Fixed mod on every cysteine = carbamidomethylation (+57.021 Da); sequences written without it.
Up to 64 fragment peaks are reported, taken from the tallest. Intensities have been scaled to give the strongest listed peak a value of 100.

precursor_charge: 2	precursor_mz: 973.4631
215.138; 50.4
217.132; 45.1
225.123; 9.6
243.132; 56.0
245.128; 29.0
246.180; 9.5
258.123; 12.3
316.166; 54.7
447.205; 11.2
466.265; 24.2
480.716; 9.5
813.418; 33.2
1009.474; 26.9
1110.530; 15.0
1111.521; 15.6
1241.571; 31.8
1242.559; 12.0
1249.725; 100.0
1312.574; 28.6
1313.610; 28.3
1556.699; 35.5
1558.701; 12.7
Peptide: ELFPFAMTGEELDGYVK
Estimated confidence: fairly high, 90%
Molecular formula: C90H132N18O28S; Monoisotopic mass: 1944.9179 Da; Mass error: -3.2 ppm; Backbone bonds with an ion: 7 of 16; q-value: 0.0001; Order not fixed by the main ion series: E1-L2, P4-A6, G9-D13, G14-Y15, V16-K17
Labelled peaks: 246.18 -> y2; 466.27 -> y4; 1009.47 -> y9; 1110.53 -> y10; 1241.57 -> y11; 1556.70 -> y14; 243.13 -> b2; 225.12 -> b2-H2O; 215.14 -> a2; 316.17 -> internal-PFA; 447.21 -> internal-PFAM

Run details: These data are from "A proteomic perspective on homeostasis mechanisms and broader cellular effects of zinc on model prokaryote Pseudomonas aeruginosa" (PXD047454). Sample species: Pseudomonas aeruginosa PAO1. Experimental condition: material: cells; medium: M9 minimal medium; time: 16 h (mid-log phase). Enzyme: trypsin. The mass spectrometer used for acquisition was Q Exactive.